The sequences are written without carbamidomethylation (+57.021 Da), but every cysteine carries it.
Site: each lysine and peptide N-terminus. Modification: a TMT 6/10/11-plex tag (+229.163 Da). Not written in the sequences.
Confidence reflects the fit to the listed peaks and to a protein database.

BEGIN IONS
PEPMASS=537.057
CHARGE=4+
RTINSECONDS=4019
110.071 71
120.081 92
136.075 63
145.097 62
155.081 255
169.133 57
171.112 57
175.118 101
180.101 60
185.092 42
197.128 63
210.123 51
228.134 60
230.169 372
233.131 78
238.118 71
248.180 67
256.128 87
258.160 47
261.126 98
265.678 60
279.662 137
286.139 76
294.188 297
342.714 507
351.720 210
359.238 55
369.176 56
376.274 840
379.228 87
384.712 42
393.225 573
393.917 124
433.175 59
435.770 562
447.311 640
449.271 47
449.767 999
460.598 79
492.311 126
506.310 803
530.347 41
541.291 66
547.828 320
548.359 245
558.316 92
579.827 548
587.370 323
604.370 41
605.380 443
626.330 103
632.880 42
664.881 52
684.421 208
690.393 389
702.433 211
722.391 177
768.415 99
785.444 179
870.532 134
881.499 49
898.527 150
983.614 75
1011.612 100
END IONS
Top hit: RGDINLLM[+15.9949]LGDPGTAK (99%)
Modified residues: oxidation on M8; Molecular formula: C87[13C]8H163N23[15N]2O28S; Theoretical neutral mass: 2144.2029 Da; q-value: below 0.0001; Protein: DNA replication licensing factor MCM5 (Mcm5, P49718); Location: 372-387; Taxon: Mus musculus; Neutral mass: 2144.199 Da
Fragment assignments:
- y1, 376.274
- y2, 447.311
- y3, 548.359
- y4, 605.380
- y5, 702.433
- y5²⁺, 351.720
- b3, 558.316
- b3²⁺, 279.662
- b5, 785.444
- b5²⁺, 393.225
- b6, 898.527
- b6²⁺, 449.767
- b7, 1011.612
- b7²⁺, 506.310
- b8²⁺, 579.827
- b10²⁺, 664.881
- b11²⁺, 722.391
- y3-H2O, 530.347
- y3-H2O²⁺, 265.678
- y4-H2O, 587.370
- y4-H2O²⁺, 294.188
- y5-H2O, 684.421
- y5-H2O²⁺, 342.714
- b3-NH3, 541.291
- b5-NH3, 768.415
- b5-NH3²⁺, 384.712
- b6-NH3, 881.499
- a6, 870.532
- a7, 983.614
- internal PG, 155.081
- internal LG, 171.112
- internal IN, 228.134
- internal LM[+15.9949]-CO, 233.131
- internal PGT-H2O, 238.118
- internal PGT, 256.128
- internal LM[+15.9949], 261.126
- internal GDI, 286.139
- internal M[+15.9949]LGD, 433.175
- intact tag, 230.169

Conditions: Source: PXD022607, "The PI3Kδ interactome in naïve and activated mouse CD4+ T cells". The sample analysed here came from Mus musculus. Conditions of this sample: material: CD4+ T cell blasts; extract: streptavidin affinity purification; mixed: p110δ-AviTag vs control pull-down, unstimulated vs TCR-stimulated. The proteins were cleaved with trypsin. Fragmentation was carried out by HCD, with Q Exactive Plus as the instrument.